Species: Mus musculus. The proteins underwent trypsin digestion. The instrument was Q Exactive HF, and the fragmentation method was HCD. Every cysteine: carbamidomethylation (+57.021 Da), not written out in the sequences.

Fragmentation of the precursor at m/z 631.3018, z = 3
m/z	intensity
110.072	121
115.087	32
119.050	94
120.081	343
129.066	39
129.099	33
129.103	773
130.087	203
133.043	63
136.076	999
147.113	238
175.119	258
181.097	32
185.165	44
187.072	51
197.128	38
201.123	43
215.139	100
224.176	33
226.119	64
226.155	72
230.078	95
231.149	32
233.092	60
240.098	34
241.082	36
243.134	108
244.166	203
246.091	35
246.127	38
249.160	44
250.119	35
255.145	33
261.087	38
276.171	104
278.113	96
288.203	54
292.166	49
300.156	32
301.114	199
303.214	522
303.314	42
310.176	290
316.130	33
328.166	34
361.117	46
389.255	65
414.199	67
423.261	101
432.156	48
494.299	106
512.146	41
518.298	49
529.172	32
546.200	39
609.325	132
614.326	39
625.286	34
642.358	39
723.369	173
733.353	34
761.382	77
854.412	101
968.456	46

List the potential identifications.
FKLEENYNMNDALYK
Certainty: 99%

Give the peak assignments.
120.081 (imm. F), 129.103 (y1-H2O), 130.087 (y1-NH3), 136.076 (imm. Y), 147.113 (y1), 187.072 (internal DA), 215.139 (internal LE-CO), 230.078 (internal ND), 243.134 (internal LE), 246.091 (internal NM), 250.119 (internal NY-CO), 276.171 (b2), 278.113 (internal NY), 292.166 (y2-H2O), 300.156 (internal DAL), 301.114 (internal NDA), 310.176 (y2), 361.117 (internal MND), 389.255 (b3), 414.199 (internal NDAL), 423.261 (y3), 432.156 (internal MNDA), 494.299 (y4), 518.298 (b4), 609.325 (y5), 723.369 (y6), 761.382 (b6), 854.412 (y7), 968.456 (y8)

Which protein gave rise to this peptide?
Serpin B6 (Serpinb6, Q60854), residues 276 to 290; the same sequence is also encoded elsewhere (other genes: 1).

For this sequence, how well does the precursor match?
The expected m/z is 631.3013, making the error +0.7 ppm.